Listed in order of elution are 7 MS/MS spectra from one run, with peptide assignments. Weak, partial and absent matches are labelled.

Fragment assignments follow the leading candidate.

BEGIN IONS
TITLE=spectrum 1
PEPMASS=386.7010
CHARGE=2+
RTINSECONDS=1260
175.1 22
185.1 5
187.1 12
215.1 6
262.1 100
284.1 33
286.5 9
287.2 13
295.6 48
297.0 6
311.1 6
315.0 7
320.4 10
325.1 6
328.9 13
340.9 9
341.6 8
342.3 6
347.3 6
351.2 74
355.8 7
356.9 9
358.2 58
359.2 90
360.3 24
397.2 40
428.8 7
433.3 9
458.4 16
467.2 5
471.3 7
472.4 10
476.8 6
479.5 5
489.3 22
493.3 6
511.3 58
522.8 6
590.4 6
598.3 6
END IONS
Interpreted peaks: nothing assigned
Best candidate: no reliable match

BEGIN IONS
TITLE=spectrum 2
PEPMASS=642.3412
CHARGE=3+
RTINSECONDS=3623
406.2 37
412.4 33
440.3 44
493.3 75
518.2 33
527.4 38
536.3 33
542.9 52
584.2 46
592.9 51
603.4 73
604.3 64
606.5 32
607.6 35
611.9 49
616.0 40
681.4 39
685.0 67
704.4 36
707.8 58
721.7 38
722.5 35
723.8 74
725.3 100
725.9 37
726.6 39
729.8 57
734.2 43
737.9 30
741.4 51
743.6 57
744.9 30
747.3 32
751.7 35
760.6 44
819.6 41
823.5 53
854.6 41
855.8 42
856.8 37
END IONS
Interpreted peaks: 406.2 [y4] | 493.3 [y5] | 536.3 [y10²⁺] | 592.9 [y11²⁺] | 743.6 [y14²⁺] | 440.3 [b5] | 741.4 [b8] | 854.6 [b9] | 760.6 [b15²⁺] | 823.5 [y8 or b17-H2O²⁺]
Best candidate: VGLGITTVLTM(+15.99)TTQSSGSR
How sure: good
Close rivals: none
Mods: oxidation on M11
Explained intensity: 26%

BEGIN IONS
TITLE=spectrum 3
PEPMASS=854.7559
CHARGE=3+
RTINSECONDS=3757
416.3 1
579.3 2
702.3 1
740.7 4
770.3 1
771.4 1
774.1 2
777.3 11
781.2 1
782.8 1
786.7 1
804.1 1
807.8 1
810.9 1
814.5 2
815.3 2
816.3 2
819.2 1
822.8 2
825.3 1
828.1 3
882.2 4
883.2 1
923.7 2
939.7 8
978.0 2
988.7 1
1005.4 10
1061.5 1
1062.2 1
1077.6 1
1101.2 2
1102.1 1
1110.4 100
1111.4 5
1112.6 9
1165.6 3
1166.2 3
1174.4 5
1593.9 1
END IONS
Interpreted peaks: 882.2 [y15²⁺] | 939.7 [y16²⁺] | 1005.4 [y17²⁺] | 1110.4 [y19²⁺] | 740.7 [y19³⁺] | 1174.4 [y20²⁺] | 777.3 [y20-H2O³⁺]
Best candidate: NTQPIMDTDGSYFIYSKLNVQK
How sure: good
Close rivals: none
Mods: none
Explained intensity: 70%
Source protein: Igh protein (Igh, Q99LC4)
Position in protein: 409-430

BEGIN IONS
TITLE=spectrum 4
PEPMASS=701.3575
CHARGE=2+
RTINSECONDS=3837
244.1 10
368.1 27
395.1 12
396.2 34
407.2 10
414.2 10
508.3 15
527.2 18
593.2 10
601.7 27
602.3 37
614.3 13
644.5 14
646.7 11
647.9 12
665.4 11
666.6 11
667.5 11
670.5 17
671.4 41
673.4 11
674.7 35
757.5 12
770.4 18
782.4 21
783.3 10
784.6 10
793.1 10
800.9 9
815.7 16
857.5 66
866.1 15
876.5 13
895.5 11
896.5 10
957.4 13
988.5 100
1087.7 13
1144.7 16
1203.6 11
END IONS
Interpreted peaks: 395.1 [y3] | 508.3 [y4] | 671.4 [y5] | 770.4 [y6] | 857.5 [y7] | 988.5 [y8] | 1087.7 [y9] | 1144.7 [y10] | 414.2 [b5] | 396.2 [b5-H2O] | 527.2 [b6-H2O] | 614.3 [b7-H2O]
Best candidate: EGAGVMSVYLFTK
How sure: firm
Close rivals: none
Mods: none
Explained intensity: 46%
Source protein: Voltage-dependent calcium channel gamma-7 subunit (Cacng7, P62956)
Position in protein: 190-202

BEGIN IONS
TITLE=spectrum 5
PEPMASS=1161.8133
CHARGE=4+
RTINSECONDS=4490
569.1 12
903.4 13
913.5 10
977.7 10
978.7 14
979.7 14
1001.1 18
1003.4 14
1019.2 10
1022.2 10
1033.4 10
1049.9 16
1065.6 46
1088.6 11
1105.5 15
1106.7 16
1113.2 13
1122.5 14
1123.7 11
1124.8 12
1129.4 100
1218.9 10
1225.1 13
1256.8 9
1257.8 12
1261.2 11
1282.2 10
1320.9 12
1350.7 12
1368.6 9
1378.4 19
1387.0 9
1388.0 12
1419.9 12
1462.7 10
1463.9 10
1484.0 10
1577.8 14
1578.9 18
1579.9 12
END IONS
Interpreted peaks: nothing assigned
Best candidate: no peptide assigned

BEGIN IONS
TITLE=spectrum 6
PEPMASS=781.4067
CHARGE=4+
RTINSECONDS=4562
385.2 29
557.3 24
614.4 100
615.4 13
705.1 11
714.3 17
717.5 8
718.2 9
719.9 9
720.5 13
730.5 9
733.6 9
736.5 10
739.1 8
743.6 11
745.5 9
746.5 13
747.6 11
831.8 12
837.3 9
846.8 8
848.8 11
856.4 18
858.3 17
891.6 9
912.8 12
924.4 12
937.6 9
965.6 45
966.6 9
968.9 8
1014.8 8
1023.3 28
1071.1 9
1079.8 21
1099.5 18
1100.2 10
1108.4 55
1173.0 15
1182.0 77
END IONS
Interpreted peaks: 385.2 [y3] | 557.3 [y5] | 614.4 [y6] | 965.6 [y9] | 848.8 [y15²⁺] | 858.3 [b15²⁺] | 1023.3 [b18²⁺] | 1079.8 [b19²⁺] | 1108.4 [b20²⁺] | 1182.0 [b21²⁺] | 746.5 [y14-H2O²⁺] | 615.4 [y6 isotope] | 966.6 [y9 isotope]
Best candidate: GNYGLLDLIQALRWTSENIGFFGGDPLR
How sure: good
Close rivals: none
Mods: none
Explained intensity: 60%

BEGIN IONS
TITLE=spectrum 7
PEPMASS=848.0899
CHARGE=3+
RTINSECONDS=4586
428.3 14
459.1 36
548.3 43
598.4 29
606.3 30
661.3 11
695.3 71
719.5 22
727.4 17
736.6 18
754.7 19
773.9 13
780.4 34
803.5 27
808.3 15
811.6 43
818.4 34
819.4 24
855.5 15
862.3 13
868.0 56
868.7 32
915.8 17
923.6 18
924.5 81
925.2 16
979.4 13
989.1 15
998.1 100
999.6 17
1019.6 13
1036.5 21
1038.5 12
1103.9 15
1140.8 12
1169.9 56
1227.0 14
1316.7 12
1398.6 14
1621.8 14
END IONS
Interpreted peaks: 548.3 [y5] | 695.3 [y6] | 428.3 [b4] | 598.4 [b6] | 727.4 [b7] | 855.5 [b9] | 1316.7 [b13] | 1621.8 [b16] | 811.6 [b16²⁺] | 868.0 [b17²⁺] | 924.5 [b18²⁺] | 998.1 [b19²⁺] | 1169.9 [b22²⁺] | 1227.0 [b23²⁺] | 1038.5 [b11-H2O] | 915.8 [b18-H2O²⁺] | 989.1 [b19-H2O²⁺]
Best candidate: NSLLGIEGANSIFTGFLLFPDMDA
How sure: good
Close rivals: none
Mods: none
Explained intensity: 57%

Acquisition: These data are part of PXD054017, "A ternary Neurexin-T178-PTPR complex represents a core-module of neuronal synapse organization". The study covers Mus musculus and Rattus norvegicus. Sample details: material: brain membrane fraction; genotype: HA-NLGN1 knock-in; treatment: affinity purification with anti-HA-NLGN1; method: Orbitrap Elite, CID top10. Proteins were proteolysed with trypsin. Low-resolution MS/MS; allow 0.5 m/z on fragment masses.